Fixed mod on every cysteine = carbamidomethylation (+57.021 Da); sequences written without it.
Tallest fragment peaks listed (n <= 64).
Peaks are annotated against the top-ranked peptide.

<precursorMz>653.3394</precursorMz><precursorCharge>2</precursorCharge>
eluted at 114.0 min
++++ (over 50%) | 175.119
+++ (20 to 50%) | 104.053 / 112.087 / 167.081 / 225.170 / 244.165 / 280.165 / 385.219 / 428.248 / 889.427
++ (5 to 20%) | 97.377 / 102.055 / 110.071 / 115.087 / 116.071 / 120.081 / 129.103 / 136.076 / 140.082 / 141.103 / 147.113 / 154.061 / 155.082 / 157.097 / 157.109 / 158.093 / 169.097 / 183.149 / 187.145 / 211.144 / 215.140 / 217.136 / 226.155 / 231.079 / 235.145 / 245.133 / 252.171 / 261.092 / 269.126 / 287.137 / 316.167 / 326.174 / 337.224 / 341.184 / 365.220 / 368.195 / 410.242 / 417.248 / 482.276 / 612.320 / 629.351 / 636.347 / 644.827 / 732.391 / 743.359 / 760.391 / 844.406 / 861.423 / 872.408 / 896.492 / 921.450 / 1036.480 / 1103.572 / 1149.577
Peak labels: 175.119: y1, 417.248: y3, 921.450: y7, 1036.480: y8, 1149.577: y9, 385.219: b3, 629.351: b5, 760.391: b6, 889.427: b7, 157.109: y1-H2O, 158.093: y1-NH3, 287.137: y2-NH3, 368.195: b3-NH3, 612.320: b5-NH3, 743.359: b6-NH3, 872.408: b7-NH3, 732.391: a6, 644.827: prec-NH3^2, 102.055: imm E, 104.053: imm M, 112.087: imm R-NH3
Top hit: RLDLMMEIER
Probability: 99%
Modifications: none
Formula: C54H96N16O17S2
Backbone bonds with an ion: 7 of 9
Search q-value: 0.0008
Species: Chlamydomonas reinhardtii
Observed mass: 1304.664 Da

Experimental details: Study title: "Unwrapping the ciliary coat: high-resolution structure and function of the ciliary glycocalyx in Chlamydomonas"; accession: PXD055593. Organism(s): Chlamydomonas reinhardtii. The sample: strain: M32; genotype: wild type; material: isolated cilia. Proteolysis was carried out with trypsin. Measured on Q Exactive HF (HCD).